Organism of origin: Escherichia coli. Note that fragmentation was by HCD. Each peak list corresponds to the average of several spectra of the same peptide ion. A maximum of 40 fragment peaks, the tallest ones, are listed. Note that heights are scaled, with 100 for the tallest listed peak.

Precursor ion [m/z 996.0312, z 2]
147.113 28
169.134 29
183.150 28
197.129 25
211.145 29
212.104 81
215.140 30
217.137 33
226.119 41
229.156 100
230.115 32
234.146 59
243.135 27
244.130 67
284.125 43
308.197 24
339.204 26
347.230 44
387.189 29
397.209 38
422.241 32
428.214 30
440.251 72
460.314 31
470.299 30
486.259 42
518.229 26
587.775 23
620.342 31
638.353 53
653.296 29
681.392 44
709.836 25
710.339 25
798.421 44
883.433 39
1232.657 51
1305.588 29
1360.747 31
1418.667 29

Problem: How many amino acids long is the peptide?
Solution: Number of residues: 18.

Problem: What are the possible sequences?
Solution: LMSGEIKGDQDMILLLSK
ID confidence: 0.99

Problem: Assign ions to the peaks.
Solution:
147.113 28 y1
169.134 29 ?
183.150 28 ?
197.129 25 ?
211.145 29 ?
212.104 81 ?
215.140 30 ?
217.137 33 a2
226.119 41 ?
229.156 100 ?
230.115 32 ?
234.146 59 y2
243.135 27 ?
244.130 67 ?
284.125 43 ?
308.197 24 ?
339.204 26 ?
347.230 44 y3
387.189 29 int(SGEI)
397.209 38 ?
422.241 32 ?
428.214 30 ?
440.251 72 ?
460.314 31 y4
470.299 30 ?
486.259 42 ?
518.229 26 b5
587.775 23 b11++
620.342 31 ?
638.353 53 ?
653.296 29 b12++
681.392 44 ?
709.836 25 b13++
710.339 25 b13++ M+1
798.421 44 b8-H2O
883.433 39 ?
1232.657 51 y11
1305.588 29 b12
1360.747 31 y12
1418.667 29 b13

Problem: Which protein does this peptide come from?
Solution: Fumarate and nitrate reduction regulatory protein (fnr, P0A9E5), residues 146 to 163.

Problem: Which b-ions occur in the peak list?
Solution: b5, b11, b12 and b13.